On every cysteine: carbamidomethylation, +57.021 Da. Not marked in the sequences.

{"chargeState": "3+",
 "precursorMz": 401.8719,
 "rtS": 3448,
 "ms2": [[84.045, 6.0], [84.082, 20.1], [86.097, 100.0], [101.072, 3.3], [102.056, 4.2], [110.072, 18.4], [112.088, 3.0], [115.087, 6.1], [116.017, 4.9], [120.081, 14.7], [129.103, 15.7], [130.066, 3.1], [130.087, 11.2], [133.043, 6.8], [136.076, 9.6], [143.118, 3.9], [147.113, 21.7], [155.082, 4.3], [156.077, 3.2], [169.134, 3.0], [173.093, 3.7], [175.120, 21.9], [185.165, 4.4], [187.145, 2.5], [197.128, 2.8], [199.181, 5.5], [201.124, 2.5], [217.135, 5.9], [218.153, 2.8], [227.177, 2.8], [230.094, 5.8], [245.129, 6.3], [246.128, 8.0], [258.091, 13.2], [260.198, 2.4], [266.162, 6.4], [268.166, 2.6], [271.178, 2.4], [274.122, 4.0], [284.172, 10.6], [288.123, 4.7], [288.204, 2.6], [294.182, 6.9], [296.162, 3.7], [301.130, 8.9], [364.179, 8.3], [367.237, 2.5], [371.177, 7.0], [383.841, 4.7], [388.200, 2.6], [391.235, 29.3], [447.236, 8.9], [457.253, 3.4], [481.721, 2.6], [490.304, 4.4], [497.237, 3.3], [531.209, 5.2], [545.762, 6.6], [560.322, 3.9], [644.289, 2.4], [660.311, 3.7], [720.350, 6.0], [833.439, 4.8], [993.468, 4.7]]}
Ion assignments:
immonium K-NH3	84.08
immonium L/I	86.10
immonium H	110.07
y1-H2O	129.10
y1-NH3	130.09
immonium C(cam)	133.04
immonium Y	136.08
y1	147.11
internal PC-CO	230.09
internal CL-CO	246.13
internal PC	258.09
y2-H2O	266.16
internal CL	274.12
y2	284.17
internal YH	301.13
y8+++	364.18
b3	371.18
y3	447.24
y7++	497.24
internal PCLC	531.21
y8++	545.76
y4	560.32
b5	644.29
y5	720.35
y6	833.44
y7	993.47
Putative peptide: LPCLCIYHK
Est. probability: 99%
Mods: only the fixed ones; Formula: C54H86N14O13S2; Calculated monoisotopic mass: 1202.5940 Da; Precursor mass error: -0.1 ppm; Order not shown by the fragments: none

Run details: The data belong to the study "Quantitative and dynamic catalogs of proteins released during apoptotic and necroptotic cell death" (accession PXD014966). Sampled organism(s): Homo sapiens. Sample details: time: 3 h; method: label-free. Cleavage enzyme: trypsin. The fragmentation method was HCD.